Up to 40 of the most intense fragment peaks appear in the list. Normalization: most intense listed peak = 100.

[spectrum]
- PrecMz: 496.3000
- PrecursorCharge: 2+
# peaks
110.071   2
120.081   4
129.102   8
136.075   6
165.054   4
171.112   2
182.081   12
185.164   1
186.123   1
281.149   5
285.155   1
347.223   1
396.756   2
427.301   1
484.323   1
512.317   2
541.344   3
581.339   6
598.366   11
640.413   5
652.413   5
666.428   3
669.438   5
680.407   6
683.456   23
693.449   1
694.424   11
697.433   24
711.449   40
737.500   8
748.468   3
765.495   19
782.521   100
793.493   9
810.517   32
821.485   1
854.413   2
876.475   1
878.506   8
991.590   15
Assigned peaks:
m/z 782.521: a8
m/z 711.449: b7
m/z 810.517: b8
m/z 683.456: a7
m/z 991.590: parent
m/z 182.081: y1
m/z 598.366: b6
m/z 694.424: b7-NH3
m/z 793.493: b8-NH3
m/z 878.506: y8
m/z 136.075: imm. Y
m/z 581.339: b6-NH3
m/z 281.149: y2
m/z 171.112: b2
m/z 396.756: b8-H2O++
m/z 347.223: b7-H2O++
m/z 285.155: internal-GNL
m/z 821.485: y7
m/z 427.301: b4
m/z 484.323: b5
Proposed peptide: LGKKGNLVY
Estimated confidence: 0.99
Next best: none found
PTMs: none
Formula: C46H78N12O12
Monoisotopic mass: 990.5862 Da
Explained intensity: 73%
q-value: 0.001
Observed mass: 990.585 Da
Residues whose order the peaks leave open: none

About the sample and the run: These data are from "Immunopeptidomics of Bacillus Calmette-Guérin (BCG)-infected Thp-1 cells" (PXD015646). Experimental condition: organism: Homo sapiens infected with Mycobacterium bovis BCG; strain: THP-1; material: macrophage-like cells (PMA-differentiated); treatment: infection with BCG-GFP; extract: HLA class I-bound peptides (W6/32 immunoprecipitation); fraction: pooled even HPLC fractions. Data were acquired on peptides that had not been treated with a protease. What were the spectra measured on? Orbitrap Fusion Lumos.